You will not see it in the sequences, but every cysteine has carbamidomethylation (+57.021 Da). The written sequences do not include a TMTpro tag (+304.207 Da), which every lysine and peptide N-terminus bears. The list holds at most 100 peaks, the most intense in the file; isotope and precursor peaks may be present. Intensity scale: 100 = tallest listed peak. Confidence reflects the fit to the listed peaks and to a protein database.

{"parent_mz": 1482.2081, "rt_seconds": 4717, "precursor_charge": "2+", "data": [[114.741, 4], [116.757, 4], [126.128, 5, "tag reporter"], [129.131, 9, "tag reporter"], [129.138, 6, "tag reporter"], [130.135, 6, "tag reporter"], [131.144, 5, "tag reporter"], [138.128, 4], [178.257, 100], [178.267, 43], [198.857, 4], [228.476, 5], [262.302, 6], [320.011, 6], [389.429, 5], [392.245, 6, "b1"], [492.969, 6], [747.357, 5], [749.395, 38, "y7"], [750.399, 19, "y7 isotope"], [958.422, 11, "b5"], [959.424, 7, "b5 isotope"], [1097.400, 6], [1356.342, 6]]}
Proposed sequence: SCYQDPVTLQLACVCDPGYIGSR [weak, 60%]
Precursor neutral mass: 2962.402 Da

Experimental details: Species of origin: Mus musculus. Digestion protease: trypsin. Instrument: Orbitrap Fusion Lumos, HCD.